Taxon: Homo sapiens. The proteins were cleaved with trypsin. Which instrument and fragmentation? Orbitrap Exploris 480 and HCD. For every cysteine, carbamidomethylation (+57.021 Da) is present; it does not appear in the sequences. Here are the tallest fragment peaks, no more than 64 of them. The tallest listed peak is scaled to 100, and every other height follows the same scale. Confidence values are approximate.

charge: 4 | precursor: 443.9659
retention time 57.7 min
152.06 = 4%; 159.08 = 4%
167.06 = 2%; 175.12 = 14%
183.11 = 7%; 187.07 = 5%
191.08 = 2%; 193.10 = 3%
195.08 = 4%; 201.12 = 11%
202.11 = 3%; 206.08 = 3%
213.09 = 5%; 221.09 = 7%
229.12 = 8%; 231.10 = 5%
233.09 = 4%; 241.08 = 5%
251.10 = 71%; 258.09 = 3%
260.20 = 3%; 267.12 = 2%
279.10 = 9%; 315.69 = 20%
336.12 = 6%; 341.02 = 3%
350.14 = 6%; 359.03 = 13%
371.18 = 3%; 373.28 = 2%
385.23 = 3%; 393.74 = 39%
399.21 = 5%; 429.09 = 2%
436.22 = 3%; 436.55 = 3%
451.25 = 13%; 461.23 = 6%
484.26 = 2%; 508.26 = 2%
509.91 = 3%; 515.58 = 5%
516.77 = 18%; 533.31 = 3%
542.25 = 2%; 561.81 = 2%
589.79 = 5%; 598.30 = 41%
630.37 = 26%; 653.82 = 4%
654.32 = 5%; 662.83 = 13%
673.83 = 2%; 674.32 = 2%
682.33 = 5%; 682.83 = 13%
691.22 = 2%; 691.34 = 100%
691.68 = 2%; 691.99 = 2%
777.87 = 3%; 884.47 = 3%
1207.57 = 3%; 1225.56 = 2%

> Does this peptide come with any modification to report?
No, nothing to report.

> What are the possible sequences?
IDYGEYMDKNNVRR
Estimated confidence: confident

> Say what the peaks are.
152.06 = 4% none; 159.08 = 4% GE-CO internal
167.06 = 2% none; 175.12 = 14% y1
183.11 = 7% none; 187.07 = 5% GE internal
191.08 = 2% none; 193.10 = 3% YG-CO internal
195.08 = 4% none; 201.12 = 11% a2
202.11 = 3% none; 206.08 = 3% none
213.09 = 5% none; 221.09 = 7% YG internal
229.12 = 8% b2; 231.10 = 5% none
233.09 = 4% none; 241.08 = 5% none
251.10 = 71% DY-CO internal; 258.09 = 3% none
260.20 = 3% none; 267.12 = 2% none
279.10 = 9% DY internal; 315.69 = 20% none
336.12 = 6% DYG internal; 341.02 = 3% none
350.14 = 6% YGE internal; 359.03 = 13% none
371.18 = 3% none; 373.28 = 2% none
385.23 = 3% y6-NH3(2+); 393.74 = 39% y6(2+)
399.21 = 5% y9(3+); 429.09 = 2% none
436.22 = 3% none; 436.55 = 3% none
451.25 = 13% y7(2+); 461.23 = 6% y11(3+)
484.26 = 2% NNVR internal; 508.26 = 2% y8-NH3(2+)
509.91 = 3% none; 515.58 = 5% y12(3+)
516.77 = 18% y8(2+); 533.31 = 3% none
542.25 = 2% none; 561.81 = 2% none
589.79 = 5% y9-NH3(2+); 598.30 = 41% y9(2+)
630.37 = 26% none; 653.82 = 4% y10-H2O(2+)
654.32 = 5% y10-NH3(2+); 662.83 = 13% y10(2+)
673.83 = 2% none; 674.32 = 2% none
682.33 = 5% y11-H2O(2+); 682.83 = 13% y11-NH3(2+)
691.22 = 2% none; 691.34 = 100% y11(2+)
691.68 = 2% none; 691.99 = 2% none
777.87 = 3% none; 884.47 = 3% y7-NH3
1207.57 = 3% none; 1225.56 = 2% none

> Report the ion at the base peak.
What appears at m/z 691.34 is y11(2+), namely the last 11 residues (GEYMDKNNVRR), charge 2+.